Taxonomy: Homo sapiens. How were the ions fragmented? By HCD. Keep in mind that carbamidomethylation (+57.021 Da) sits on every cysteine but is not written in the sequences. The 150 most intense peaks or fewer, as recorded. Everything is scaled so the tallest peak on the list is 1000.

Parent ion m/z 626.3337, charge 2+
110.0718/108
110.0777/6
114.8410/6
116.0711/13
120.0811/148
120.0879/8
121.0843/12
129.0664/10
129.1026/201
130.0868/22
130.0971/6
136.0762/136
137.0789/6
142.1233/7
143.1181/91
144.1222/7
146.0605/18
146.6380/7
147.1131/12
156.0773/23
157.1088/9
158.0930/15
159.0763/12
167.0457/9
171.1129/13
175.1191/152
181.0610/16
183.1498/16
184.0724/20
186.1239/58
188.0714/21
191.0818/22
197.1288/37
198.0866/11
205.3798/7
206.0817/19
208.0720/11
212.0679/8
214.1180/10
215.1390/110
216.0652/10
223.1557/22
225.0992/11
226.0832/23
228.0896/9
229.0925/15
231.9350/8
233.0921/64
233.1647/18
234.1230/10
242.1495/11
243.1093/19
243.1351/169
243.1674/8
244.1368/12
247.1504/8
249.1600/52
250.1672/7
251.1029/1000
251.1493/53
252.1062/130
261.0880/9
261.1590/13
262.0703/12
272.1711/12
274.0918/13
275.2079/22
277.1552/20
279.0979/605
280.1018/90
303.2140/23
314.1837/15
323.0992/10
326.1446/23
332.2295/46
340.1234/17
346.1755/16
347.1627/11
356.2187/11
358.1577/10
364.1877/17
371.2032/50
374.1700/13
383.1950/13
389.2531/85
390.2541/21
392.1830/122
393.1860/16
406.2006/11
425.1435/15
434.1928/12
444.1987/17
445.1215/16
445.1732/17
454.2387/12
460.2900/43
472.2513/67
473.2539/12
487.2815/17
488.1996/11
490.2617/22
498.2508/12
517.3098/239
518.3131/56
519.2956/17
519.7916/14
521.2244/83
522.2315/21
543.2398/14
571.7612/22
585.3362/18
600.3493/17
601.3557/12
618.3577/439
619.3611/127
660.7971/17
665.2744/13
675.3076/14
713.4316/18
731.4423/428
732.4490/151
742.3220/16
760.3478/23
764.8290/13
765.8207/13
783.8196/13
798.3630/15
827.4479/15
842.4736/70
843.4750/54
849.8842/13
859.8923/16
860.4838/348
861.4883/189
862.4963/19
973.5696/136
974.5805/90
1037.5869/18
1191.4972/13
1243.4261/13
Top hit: DYIEITGAGGKK
Estimated probability: 0.99
Modified residues: none
Theoretical neutral mass: 1250.6507 Da
Precursor mass error: +1.7 ppm
Intensity explained: 75%
Source protein: Deoxynucleoside triphosphate triphosphohydrolase SAMHD1 (SAMHD1, Q9Y3Z3)
Species: Homo sapiens
Peak annotations: int. GA 129.0664, y1-H2O 129.1026, y1-NH3 130.0868, imm Y 136.0762, imm Y isotope 137.0789, y1 147.1131, int. TG 159.0763, int. GK 186.1239, int. IT-H2O 197.1288, int. IT 215.1390, int. GAGG 243.1093, int. IE 243.1351, int. IE isotope 244.1368, int. YI-CO 249.1600, a2 251.1029, a2 isotope 252.1062, b2-H2O 261.0880, y2 275.2079, int. YI 277.1552, b2 279.0979, b2 isotope 280.1018, int. AGGK 314.1837, y3 332.2295, int. IEI 356.2187, a3 364.1877, b3-H2O 374.1700, y4 389.2531, y4 isotope 390.2541, b3 392.1830, b3 isotope 393.1860, int. YIE 406.2006, y5 460.2900, y6 517.3098, y6 isotope 518.3131, b4 521.2244, b4 isotope 522.2315, y7-H2O 600.3493, y7-H2O isotope 601.3557, y7 618.3577, y7 isotope 619.3611, y8-H2O 713.4316, y8 731.4423, y8 isotope 732.4490, y9-H2O 842.4736, y9-H2O isotope 843.4750, y9 860.4838, y9 isotope 861.4883, y9 2nd isotope 862.4963, y10 973.5696, y10 isotope 974.5805